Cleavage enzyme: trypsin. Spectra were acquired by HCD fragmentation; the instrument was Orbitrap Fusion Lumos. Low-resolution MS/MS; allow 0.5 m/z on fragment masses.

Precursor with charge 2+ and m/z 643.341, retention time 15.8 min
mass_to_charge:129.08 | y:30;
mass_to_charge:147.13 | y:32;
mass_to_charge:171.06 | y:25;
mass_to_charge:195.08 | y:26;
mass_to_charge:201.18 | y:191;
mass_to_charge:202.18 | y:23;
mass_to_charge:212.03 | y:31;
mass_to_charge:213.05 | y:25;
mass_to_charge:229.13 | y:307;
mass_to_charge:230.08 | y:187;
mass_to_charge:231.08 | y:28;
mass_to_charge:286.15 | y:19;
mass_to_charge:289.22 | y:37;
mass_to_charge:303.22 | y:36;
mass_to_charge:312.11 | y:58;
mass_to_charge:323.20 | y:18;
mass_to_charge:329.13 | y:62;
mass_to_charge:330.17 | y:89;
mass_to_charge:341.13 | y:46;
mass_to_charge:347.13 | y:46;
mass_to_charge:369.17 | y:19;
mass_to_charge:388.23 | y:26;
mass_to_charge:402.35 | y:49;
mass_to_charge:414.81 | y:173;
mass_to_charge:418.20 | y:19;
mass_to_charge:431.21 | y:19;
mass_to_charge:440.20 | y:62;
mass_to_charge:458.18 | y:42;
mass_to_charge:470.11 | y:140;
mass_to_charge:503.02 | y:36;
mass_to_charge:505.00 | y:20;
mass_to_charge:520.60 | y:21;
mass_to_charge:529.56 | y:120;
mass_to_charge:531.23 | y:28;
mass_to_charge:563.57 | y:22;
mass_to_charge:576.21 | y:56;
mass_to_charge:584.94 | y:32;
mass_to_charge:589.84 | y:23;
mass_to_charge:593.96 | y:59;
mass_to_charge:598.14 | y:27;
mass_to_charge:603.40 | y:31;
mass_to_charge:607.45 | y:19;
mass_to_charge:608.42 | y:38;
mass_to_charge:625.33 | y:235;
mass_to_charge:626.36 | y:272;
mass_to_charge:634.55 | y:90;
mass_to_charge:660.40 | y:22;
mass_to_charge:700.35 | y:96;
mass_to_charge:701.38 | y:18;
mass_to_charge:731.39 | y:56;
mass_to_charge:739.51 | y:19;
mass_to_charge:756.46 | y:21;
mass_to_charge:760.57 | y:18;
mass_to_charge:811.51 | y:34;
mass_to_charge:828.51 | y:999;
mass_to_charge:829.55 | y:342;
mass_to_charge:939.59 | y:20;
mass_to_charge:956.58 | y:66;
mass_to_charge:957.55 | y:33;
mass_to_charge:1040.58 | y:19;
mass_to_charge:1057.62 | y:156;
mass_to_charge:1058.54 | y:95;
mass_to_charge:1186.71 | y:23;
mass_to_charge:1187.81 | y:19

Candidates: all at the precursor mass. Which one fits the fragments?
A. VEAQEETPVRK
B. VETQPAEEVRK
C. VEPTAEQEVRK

Candidate B: VETQPAEEVRK.

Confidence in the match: 99%
Explained peaks: 147.13 is y1 +K, 303.22 is y2 +R, 402.35 is y3 +V, 531.23 is y4 +E, 660.40 is y5 +E, 731.39 is y6 +A, 828.51 is y7 +P, 414.81 is y7 2+, 956.58 is y8 +Q, 1057.62 is y9 +T, 529.56 is y9 2+, 1186.71 is y10 +E, 593.96 is y10 2+, 229.13 is b2 +VE, 330.17 is b3 +T, 458.18 is b4 +Q, 626.36 is b6 +PA, 129.08 is y1-H2O, 811.51 is y7-NH3, 1040.58 is y9-NH3, 312.11 is b3-H2O, 440.20 is b4-H2O, 608.42 is b6-H2O, 201.18 is a2, 634.55 is prec-H2O 2+, 829.55 is y7 isotope, 957.55 is y8 isotope, 1058.54 is y9 isotope, 1187.81 is y10 isotope